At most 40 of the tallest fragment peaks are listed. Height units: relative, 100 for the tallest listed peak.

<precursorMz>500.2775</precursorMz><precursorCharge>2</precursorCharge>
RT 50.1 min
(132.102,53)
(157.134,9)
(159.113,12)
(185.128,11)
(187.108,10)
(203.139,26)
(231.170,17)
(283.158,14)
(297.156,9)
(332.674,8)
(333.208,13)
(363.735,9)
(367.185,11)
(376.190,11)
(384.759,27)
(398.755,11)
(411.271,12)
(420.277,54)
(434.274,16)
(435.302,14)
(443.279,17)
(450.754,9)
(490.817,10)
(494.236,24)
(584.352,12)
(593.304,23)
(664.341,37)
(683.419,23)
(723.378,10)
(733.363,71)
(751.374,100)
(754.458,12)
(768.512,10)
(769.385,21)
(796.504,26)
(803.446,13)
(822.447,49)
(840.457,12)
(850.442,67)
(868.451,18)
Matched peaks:
ion	m/z
y1	132.102
y2	231.170
b7	769.385
b8	868.451
b4-H2O	494.236
b5-H2O	593.304
b5-H2O(2+)	297.156
b6-H2O	664.341
b6-H2O(2+)	332.674
b7-H2O	751.374
b7-H2O(2+)	376.190
b8-H2O	850.442
a8	840.457
internal-SV-CO	159.113
internal-SV	187.108
Potential peptides:
* EPERVASVL: 90%
Calculated monoisotopic mass: 998.5397 Da
Matched intensity: 46%
Bonds covered: 2 of 8
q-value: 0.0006
Source protein: SH3 domain-binding protein 4 (SH3BP4, Q9P0V3)
Residues: 794-802
Organism: Homo sapiens
Order not shown by the fragments: E1-S7

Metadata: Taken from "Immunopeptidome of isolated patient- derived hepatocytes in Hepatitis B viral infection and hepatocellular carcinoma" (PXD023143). Organism(s): Homo sapiens. Experimental condition: extract: HLA-I bound peptides (immunoprecipitation). No digest: the peptides were measured without adding a protease. Instrument = Orbitrap Fusion Lumos; fragmentation = HCD.